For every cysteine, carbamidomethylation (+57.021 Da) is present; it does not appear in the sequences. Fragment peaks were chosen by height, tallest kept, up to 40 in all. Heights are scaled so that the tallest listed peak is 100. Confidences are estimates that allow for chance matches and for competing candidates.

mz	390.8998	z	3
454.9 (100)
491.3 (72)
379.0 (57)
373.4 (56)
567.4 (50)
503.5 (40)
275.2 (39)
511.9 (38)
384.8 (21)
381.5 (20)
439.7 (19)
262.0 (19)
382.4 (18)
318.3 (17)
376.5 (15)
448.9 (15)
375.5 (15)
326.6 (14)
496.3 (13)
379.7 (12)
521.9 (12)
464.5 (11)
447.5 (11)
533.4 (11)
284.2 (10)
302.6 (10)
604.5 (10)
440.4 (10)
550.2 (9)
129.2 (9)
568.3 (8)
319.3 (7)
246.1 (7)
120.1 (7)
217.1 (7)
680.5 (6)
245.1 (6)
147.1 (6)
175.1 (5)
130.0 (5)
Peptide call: (+26)-NKLNALTDKK
Reliability: highly likely, 85%
Modified residues: an acetaldehyde adduct on the N-terminus
Error: +0.6 ppm
Share of listed intensity explained: 31%
Source protein: Small ribosomal subunit protein uS3 (rpsC, A6QJ86)
Observed mass: 1169.678 Da
Order not fixed by the main ion series: N1-N4, T7-D8
Peaks accounted for: 129.2 is y1-H2O; 147.1 is y1; 246.1 is y4^2; 275.2 is y2; 284.2 is b5^2; 302.6 is y5^2; 448.9 is b8^2; 491.3 is y4; 496.3 is b4; 567.4 is b5; 568.3 is b5 isotope; 604.5 is y5; 680.5 is b6

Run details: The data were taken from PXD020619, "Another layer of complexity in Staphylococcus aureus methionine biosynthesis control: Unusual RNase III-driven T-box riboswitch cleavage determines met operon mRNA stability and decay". The sample under study is from Staphylococcus aureus subsp. aureus str. Newman. Conditions of this sample: strain: Newman; material: cells; medium: chemically defined medium without methionine; treatment: methionine addition after methionine deprivation; dose: 10 mM methionine. Peptides were generated by digestion with trypsin. Fragments were measured at unit resolution, so match them within 0.5 m/z.